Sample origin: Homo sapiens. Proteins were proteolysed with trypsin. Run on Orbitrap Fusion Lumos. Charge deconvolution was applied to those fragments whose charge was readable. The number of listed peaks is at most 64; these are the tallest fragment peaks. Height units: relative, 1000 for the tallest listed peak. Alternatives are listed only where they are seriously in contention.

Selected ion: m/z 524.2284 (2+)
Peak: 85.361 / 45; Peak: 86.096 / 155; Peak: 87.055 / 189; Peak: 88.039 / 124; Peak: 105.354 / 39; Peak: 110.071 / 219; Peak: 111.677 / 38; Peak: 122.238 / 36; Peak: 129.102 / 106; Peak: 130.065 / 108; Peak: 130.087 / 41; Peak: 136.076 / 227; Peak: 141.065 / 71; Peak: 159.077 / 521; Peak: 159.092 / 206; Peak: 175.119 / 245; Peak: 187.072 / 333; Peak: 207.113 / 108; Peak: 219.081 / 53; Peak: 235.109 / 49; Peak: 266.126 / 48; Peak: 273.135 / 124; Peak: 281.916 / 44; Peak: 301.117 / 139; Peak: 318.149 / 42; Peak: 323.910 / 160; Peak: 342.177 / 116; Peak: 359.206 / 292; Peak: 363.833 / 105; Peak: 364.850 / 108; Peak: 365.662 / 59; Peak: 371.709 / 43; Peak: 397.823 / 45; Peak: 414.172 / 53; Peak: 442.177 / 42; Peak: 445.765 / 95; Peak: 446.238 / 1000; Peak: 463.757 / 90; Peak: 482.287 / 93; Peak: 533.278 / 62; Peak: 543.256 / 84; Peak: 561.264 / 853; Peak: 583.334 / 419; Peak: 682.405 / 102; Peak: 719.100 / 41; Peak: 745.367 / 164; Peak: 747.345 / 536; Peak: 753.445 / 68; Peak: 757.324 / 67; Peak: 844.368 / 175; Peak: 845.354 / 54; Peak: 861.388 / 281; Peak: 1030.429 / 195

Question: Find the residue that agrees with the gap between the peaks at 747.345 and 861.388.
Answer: Measured gap 114.043 versus residue mass 114.043: a match to asparagine (N).

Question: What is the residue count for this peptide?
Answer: A total of 9 residues.

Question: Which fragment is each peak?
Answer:
| m/z | ion |
|---|---|
| 175.12 | y1 +R |
| 359.21 | y3 +PS |
| 446.24 | y4 +S |
| 561.26 | y5 +D |
| 747.35 | y6 +W |
| 861.39 | y7 +N |
| 187.07 | b2 +DA |
| 301.12 | b3 +N |
| 342.18 | y3-NH3 |
| 543.26 | y5-H2O |
| 365.66 | y6-NH3(2+) |
| 844.37 | y7-NH3 |
| 88.04 | a1 |
| 159.08 | a2 |
| 87.06 | immonium N |
| 159.09 | immonium W |

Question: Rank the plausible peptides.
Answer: DANWDSPSR
Certainty: firm
Close rivals: none

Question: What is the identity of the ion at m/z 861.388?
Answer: Ion: y7. m/z: 861.388. Corresponds to the last 7 residues (NWDSPSR), charge 1+.

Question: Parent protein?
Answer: AF4/FMR2 family member 4 (AFF4, Q9UHB7), residues 217 to 225.

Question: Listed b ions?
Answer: b2 and b3.